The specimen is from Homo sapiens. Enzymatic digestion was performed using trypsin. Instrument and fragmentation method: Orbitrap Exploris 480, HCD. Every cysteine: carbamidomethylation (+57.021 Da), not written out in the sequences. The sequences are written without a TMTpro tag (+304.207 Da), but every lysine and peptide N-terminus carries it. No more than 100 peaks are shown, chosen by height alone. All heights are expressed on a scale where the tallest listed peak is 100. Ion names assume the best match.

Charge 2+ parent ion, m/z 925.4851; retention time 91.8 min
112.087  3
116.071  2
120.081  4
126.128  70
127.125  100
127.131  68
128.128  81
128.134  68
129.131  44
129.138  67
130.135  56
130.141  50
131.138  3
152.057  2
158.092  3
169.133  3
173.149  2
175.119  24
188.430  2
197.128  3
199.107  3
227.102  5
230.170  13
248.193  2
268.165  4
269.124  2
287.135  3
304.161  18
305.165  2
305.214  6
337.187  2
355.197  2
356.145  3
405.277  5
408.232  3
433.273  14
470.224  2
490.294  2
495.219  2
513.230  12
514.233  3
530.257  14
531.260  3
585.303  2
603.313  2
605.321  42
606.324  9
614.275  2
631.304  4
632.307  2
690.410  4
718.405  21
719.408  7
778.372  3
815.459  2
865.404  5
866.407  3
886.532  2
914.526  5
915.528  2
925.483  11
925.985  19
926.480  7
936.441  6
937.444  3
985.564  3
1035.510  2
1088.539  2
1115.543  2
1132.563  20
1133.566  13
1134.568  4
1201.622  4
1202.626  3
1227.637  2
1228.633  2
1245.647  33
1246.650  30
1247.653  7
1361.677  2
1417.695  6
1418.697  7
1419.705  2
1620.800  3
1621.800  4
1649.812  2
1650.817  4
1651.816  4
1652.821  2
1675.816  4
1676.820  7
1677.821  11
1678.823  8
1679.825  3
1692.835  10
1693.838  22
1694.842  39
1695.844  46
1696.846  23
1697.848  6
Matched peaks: 175.119: y1 +R, 304.161: y2 +E, 530.257: y4 +PE, 631.304: y5 +T, 778.372: y6 +F, 865.404: y7 +S, 936.441: y8 +A, 1035.510: y9 +V, 1132.563: y10 +P, 1245.647: y11 +L, 1417.695: y13 +GD, 433.273: b1 +Q, 490.294: b2 +G, 605.321: b3 +D, 718.405: b4 +L, 815.459: b5 +P, 914.526: b6 +V, 985.564: b7 +A, 158.092: y1-NH3, 287.135: y2-NH3, 513.230: y4-NH3, 614.275: y5-NH3, 1115.543: y10-NH3, 1227.637: y11-H2O, 405.277: a1, 690.410: a4, 886.532: a6, 925.483: parent^2, 169.133: int(PV-CO), 197.128: int(PV), 199.107: int(TP), 227.102: int(PE), 268.165: int(PVA), 355.197: int(PVAS), 356.145: int(PEE), 603.313: int(PVASFT), 112.087: Imm-R-NH3, 120.081: Imm-F, 305.214: cleaved tag, 126.128: tag reporter, 127.125: tag reporter, 127.131: tag reporter, 128.128: tag reporter, 128.134: tag reporter, 129.131: tag reporter, 129.138: tag reporter, 130.135: tag reporter, 130.141: tag reporter, 131.138: tag reporter, 305.165: y2 isotope, 514.233: y4-NH3 isotope, 531.260: y4 isotope, 606.324: b3 isotope, 632.307: y5 isotope, 719.408: b4 isotope, 866.407: y7 isotope, 915.528: b6 isotope, 925.985: parent^2 isotope, 926.480: parent^2 2nd isotope, 937.444: y8 isotope, 1133.566: y10 isotope, 1134.568: y10 2nd isotope, 1228.633: y11-H2O isotope, 1246.650: y11 isotope, 1247.653: y11 2nd isotope, 1418.697: y13 isotope, 1419.705: y13 2nd isotope
Peptide: QGDLPVASFTPEER, firm, 99%
Chemical formula: C75[13C]7H129N19[15N]2O27; Theoretical neutral mass: 1848.9542 Da; Error: +0.8 ppm; Bond coverage: 12 of 13; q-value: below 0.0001; Measured neutral mass: 1848.956 Da